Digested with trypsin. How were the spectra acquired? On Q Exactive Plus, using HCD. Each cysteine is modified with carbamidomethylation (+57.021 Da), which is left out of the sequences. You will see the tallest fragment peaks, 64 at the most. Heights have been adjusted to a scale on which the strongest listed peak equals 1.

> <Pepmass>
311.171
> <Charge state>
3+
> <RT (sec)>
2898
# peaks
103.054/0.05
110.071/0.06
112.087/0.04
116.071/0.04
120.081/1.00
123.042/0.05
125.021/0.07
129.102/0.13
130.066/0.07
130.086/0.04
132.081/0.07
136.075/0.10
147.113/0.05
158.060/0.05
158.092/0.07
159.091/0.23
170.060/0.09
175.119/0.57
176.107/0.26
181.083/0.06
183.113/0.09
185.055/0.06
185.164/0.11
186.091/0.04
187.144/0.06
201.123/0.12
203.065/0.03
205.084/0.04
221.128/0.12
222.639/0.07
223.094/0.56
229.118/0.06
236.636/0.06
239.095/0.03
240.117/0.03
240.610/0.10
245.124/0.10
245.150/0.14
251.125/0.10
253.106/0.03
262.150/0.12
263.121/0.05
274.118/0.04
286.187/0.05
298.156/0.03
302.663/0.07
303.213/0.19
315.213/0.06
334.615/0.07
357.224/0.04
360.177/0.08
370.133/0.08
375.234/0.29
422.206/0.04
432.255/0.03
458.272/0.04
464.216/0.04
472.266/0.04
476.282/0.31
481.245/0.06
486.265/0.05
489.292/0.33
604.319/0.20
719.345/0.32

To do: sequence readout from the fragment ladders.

Precursor m/z = 311.171, charge = 3+, neutral mass = 930.491 Da.

y ladder, starting at 19.018 for water plus a proton, read from the C-terminus:
y1 175.119: +156.101 = R
y2 303.213: +128.094 = K
y3 489.292: +186.079 = W
y4 604.319: +115.027 = D
y5 719.345: +115.026 = D
Delta (MH+ - last y): 212.15 = a gap that may be L/I + V (this step gives no order)

These steps get as far as [212.15]DDWKR, leaving the gaps open.

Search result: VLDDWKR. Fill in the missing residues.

VL weighs 212.152, for the gap of 212.15.
Peptide mass: 930.492 Da (calculated).

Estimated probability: 99%
What each peak is: y1 175.119 | y3 489.292 | y5 719.345 | Imm-W 159.091 | y4 604.319 | y2 303.213 | y3^2 245.150 | a2 185.164 | y5^2 360.177 | y1-17 158.092 | y4^2 302.663 | y3-17^2 236.636 | y2-17 286.187 | Imm-R-17 112.087 | y3-17 472.266